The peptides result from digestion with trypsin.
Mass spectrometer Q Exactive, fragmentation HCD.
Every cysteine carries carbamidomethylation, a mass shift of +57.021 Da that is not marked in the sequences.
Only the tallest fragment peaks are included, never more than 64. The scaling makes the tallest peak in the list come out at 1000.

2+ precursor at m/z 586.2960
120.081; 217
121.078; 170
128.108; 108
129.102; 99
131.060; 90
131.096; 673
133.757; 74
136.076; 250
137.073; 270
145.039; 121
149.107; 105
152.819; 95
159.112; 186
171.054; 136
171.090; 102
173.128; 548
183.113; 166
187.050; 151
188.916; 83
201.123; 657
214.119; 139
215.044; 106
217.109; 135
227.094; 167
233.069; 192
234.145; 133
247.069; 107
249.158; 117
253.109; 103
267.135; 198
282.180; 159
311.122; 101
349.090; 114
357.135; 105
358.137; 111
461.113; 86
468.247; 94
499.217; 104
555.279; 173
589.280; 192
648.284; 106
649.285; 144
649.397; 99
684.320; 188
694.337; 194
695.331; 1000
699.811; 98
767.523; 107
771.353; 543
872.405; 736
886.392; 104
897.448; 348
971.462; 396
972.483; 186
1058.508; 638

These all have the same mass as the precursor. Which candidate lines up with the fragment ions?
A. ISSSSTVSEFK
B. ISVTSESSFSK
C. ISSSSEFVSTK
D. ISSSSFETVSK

Option B. Matching the b and y ions to the spectrum gives 3 for A, 9 for B, 3 for C and 4 for D.

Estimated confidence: very high, 99%
Fragment annotation: 120.081 [imm(F)], 129.102 [y1-H2O+], 173.128 [a2+], 183.113 [b2-H2O+], 201.123 [b2+], 234.145 [y2+], 282.180 [b3-H2O+], 468.247 [y4+], 555.279 [y5+], 684.320 [y6+], 771.353 [y7+], 872.405 [y8+], 971.462 [y9+], 1058.508 [y10+]